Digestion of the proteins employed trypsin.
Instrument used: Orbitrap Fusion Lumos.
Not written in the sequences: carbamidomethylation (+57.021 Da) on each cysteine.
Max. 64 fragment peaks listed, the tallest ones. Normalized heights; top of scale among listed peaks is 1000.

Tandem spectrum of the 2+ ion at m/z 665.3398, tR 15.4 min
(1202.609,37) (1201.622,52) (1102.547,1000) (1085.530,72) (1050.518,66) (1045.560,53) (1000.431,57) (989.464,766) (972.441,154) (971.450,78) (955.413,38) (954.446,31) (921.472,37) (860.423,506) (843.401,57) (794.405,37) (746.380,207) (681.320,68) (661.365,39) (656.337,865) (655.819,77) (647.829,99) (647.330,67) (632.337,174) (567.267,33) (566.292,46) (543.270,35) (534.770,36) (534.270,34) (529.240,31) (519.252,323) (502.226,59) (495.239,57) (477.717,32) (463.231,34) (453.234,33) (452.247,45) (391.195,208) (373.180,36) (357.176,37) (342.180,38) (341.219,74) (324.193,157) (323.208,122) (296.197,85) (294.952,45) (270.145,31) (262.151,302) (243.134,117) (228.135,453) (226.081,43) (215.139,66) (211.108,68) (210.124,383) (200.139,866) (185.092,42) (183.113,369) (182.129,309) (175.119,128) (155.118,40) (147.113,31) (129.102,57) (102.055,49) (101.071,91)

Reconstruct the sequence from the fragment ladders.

Converting the precursor at m/z 665.3398 (2+) to neutral mass gives 1328.665 Da.

y ions, from the C-terminus, starting at water plus a proton (19.018):
y1 175.119: +156.101 = R
y2 262.151: +87.032 = S
y3 391.195: +129.044 = E
y4 519.252: +128.057 = Q
y5 632.337: +113.085 = L/I
y6 746.380: +114.043 = N
y7 860.423: +114.043 = N
y8 989.464: +129.041 = E
y9 1102.547: +113.083 = L/I
y10 1201.622: +99.075 = V
From the last y ion up to MH+: 128.05 = Q

b ions in order from the N-terminus, measured from a proton (1.007):
b2 228.135: +227.128 = maybe A + R, or L/I + N, or Q + V; order not shown
b3 341.219: +113.084 = L/I

QVIENNLQESR matches; calculated mass 1328.668 Da. The ladders do not distinguish L from I.

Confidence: very high
Explained peaks: a1 (101.071), E immonium (102.055), y1 (175.119), a2 (200.139), b2-H2O (210.124), b2-NH3 (211.108), internal-IE-CO (215.139), b2 (228.135), internal-IE (243.134), y2 (262.151), b3-H2O (323.208), b3-NH3 (324.193), b3 (341.219), internal-NNL (342.180), internal-IEN (357.176), y3-H2O (373.180), y3 (391.195), b4-H2O (452.247), b4-NH3 (453.234), y8 2+ (495.239), y4-NH3 (502.226), y4 (519.252), y9-NH3 2+ (543.270), b5-H2O (566.292), y5 (632.337), parent-H2O 2+ (656.337), b6-NH3 (681.320), y6 (746.380), b7-NH3 (794.405), y7-NH3 (843.401), y7 (860.423), b8-H2O (921.472), y8-H2O (971.450), y8-NH3 (972.441), y8 (989.464), b9-H2O (1050.518), y9-NH3 (1085.530), y9 (1102.547), y10 (1201.622)